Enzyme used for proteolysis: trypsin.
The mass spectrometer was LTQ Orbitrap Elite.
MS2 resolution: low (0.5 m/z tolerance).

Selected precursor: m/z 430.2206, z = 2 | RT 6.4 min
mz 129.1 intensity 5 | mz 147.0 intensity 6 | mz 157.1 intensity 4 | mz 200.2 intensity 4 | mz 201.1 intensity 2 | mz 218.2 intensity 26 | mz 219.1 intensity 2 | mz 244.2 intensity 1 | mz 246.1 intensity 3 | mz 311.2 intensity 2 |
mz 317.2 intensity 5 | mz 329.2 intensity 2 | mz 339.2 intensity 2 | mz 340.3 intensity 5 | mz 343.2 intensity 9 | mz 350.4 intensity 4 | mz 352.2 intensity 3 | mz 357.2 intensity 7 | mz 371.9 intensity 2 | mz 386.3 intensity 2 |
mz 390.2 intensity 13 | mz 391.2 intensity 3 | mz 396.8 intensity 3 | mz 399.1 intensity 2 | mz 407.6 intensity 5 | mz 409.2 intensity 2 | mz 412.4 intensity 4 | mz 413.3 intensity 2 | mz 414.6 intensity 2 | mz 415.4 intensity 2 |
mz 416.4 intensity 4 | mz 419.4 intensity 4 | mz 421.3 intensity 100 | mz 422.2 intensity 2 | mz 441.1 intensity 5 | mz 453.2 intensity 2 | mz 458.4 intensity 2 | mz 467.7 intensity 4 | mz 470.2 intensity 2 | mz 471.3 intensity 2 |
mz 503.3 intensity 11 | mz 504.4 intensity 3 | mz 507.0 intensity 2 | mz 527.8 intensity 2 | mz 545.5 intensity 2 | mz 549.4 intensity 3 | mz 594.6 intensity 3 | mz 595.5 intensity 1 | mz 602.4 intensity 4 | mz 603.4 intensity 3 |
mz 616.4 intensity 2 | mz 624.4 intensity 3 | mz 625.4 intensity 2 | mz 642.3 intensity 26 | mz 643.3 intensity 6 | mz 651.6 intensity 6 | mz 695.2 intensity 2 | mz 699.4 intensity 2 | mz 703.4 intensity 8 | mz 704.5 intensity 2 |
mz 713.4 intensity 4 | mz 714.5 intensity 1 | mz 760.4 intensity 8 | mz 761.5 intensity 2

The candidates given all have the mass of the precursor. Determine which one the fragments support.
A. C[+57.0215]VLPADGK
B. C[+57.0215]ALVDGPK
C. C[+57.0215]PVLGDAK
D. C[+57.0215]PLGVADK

Option C: C[+57.0215]PVLGDAK. Per candidate, the matched b and y ions number 7 for A, 7 for B, 11 for C and 5 for D.

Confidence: high
Labelled peaks:
m/z 129.1: y1-H2O
m/z 147.0: y1
m/z 200.2: y2-H2O
m/z 218.2: y2
m/z 339.2: b3-H2O
m/z 357.2: b3
m/z 390.2: y4
m/z 391.2: y4 isotope
m/z 421.3: p-H2O++
m/z 470.2: b4
m/z 503.3: y5
m/z 504.4: y5 isotope
m/z 602.4: y6
m/z 642.3: b6
m/z 643.3: b6 isotope
m/z 695.2: b7-H2O
m/z 713.4: b7
m/z 714.5: b7 isotope